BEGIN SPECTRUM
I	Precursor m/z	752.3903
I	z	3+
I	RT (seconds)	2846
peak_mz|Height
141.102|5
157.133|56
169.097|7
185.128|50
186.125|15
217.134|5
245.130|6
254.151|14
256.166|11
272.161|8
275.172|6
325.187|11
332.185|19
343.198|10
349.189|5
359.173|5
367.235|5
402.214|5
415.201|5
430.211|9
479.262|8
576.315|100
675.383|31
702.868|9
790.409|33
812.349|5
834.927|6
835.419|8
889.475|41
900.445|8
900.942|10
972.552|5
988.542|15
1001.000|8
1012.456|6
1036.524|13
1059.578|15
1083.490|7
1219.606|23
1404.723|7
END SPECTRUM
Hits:
1) ALASLMTYK(cam)C(cam)AVVDVPFGGAK (confidence 90%)
Mods: carbamidomethylation on K9 and carbamidomethylation on C10; Calculated mass: 2254.1490 Da; Mass error: +0.0 ppm; Matched intensity: 81%; Bonds covered: 15 of 20; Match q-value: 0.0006; Species: Mus musculus; Measured neutral mass: 2254.149 Da
Peak identities: [(576.315, "y6"), (157.133, "a2"), (185.128, "b2"), (889.475, "y9"), (790.409, "y8"), (675.383, "y7"), (1219.606, "y12"), (988.542, "y10"), (1059.578, "y11"), (254.151, "internal LAS-H2O"), (325.187, "b4-H2O"), (256.166, "b3"), (900.942, "y16++ M+1"), (343.198, "b4"), (702.868, "y13++"), (430.211, "internal C(cam)AVV"), (900.445, "y16++"), (272.161, "internal LAS"), (479.262, "y5"), (1404.723, "y13"), (275.172, "y3"), (245.130, "internal LM"), (834.927, "y15++"), (359.173, "internal PFGG"), (349.189, "internal YK(cam)")]

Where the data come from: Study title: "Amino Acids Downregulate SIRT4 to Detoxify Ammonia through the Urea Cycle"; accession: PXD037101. Sample organism: Mus musculus. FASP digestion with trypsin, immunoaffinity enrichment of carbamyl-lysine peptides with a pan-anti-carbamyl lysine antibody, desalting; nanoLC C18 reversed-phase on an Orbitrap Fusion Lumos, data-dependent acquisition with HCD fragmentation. Protein digestion was performed with trypsin. Recorded with HCD fragmentation (instrument: Orbitrap Fusion Lumos).